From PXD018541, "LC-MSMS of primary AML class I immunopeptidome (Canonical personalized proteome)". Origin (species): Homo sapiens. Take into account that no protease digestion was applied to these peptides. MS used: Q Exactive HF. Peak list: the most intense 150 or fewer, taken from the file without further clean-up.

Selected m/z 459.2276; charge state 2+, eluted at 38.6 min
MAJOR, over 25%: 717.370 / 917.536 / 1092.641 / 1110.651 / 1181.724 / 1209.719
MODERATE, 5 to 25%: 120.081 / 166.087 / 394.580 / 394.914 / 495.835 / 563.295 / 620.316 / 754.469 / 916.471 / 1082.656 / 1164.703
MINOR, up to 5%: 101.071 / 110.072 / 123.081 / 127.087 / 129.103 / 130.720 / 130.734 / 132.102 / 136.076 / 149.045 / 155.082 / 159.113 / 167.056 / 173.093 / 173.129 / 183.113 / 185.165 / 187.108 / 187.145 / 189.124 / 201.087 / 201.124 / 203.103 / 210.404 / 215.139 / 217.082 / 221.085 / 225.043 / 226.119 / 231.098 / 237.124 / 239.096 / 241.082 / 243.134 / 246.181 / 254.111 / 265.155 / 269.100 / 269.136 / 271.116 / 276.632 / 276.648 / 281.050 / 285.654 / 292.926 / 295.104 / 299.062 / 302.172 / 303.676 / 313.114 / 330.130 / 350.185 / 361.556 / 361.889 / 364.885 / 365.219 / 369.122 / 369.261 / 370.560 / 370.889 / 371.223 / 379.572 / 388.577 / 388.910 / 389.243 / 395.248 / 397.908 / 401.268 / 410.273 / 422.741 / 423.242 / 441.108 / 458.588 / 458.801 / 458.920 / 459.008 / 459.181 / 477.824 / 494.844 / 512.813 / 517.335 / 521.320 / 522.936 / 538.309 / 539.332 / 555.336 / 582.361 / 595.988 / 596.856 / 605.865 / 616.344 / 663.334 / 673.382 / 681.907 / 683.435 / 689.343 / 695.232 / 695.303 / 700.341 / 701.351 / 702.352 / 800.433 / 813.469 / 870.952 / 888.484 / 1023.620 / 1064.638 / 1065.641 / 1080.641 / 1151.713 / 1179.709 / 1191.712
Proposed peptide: AEPGPGRSF (0.98)
Modified residues: none; Elemental formula: C40H60N12O13; Theoretical neutral mass: 916.4403 Da; Backbone bonds with an ion: 4 of 8; Protein: Zinc finger protein 219 (ZNF219, Q9P2Y4); Species: Homo sapiens; Residues the ladder does not order: A1-E2, P5-S8
Annotated peaks:
* 166.087 = y1
* 563.295 = y5
* 620.316 = y6
* 717.370 = y7
* 201.087 = b2
* 700.341 = y7-17
* 350.185 = y7-18^2
* 173.093 = a2
* 120.081 = immonium F